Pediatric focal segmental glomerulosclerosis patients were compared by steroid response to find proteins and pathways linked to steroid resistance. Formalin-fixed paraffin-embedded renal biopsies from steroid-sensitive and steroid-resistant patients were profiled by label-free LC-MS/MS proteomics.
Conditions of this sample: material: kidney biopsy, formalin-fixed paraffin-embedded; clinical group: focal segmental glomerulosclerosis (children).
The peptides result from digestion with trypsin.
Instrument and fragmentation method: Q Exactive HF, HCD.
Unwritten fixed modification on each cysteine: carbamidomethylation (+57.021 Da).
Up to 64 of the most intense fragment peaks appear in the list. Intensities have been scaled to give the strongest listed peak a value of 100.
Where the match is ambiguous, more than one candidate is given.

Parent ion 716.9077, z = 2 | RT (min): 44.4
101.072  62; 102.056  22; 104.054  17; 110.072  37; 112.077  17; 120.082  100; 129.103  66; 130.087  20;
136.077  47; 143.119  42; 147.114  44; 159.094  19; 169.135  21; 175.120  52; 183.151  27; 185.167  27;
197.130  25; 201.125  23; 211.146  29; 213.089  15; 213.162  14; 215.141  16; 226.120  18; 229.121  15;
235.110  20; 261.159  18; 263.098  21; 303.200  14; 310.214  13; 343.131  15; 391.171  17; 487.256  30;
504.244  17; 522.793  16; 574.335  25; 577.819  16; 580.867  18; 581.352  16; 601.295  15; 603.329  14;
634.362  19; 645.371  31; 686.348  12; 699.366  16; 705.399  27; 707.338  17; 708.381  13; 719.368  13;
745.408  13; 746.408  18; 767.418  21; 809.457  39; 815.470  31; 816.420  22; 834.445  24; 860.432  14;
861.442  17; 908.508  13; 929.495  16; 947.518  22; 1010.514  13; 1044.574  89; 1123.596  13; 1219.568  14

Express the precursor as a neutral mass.
From (m/z − 1.00728) × 2 we get 1431.801 Da.

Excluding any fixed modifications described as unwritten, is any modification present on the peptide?
None.

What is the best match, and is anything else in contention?
1. IPVLSWIHPENK, confident, 99%

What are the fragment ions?
- 102.056: imm E
- 110.072: imm H
- 129.103: y1-H2O
- 130.087: y1-NH3
- 147.114: y1
- 159.094: imm W
- 183.151: a2
- 211.146: b2
- 261.159: y2
- 310.214: b3
- 487.256: y4
- 577.819: b10-H2O^2
- 603.329: y10-NH3^2
- 708.381: parent-NH3^2
- 1010.514: y8
- 1123.596: y9

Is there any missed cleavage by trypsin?
Missed cleavages: none.